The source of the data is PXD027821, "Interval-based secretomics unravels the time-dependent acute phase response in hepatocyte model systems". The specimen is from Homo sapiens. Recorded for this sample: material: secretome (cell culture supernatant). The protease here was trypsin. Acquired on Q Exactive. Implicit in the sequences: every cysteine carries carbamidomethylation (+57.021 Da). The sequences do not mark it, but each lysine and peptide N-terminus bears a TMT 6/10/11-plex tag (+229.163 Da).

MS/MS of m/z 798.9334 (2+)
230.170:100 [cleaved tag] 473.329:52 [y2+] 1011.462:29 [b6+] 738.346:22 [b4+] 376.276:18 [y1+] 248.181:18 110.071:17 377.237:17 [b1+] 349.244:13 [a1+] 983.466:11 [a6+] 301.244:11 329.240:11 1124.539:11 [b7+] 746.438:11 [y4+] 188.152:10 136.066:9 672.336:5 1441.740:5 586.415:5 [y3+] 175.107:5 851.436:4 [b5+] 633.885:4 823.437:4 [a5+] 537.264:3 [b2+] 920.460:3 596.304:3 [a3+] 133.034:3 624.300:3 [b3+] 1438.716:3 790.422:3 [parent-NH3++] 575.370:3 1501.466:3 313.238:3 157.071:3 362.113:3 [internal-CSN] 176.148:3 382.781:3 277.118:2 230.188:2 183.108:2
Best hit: FCSNLCLPK
Certainty: 0.99
Other contenders: none close
Modifications: only the fixed ones
Formula: C65[13C]8H119N15[15N]2O18S2
Calculated monoisotopic mass: 1595.8570 Da
Share of listed intensity explained: 71%
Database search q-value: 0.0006
Taxon: Homo sapiens
Residues the ladder does not order: none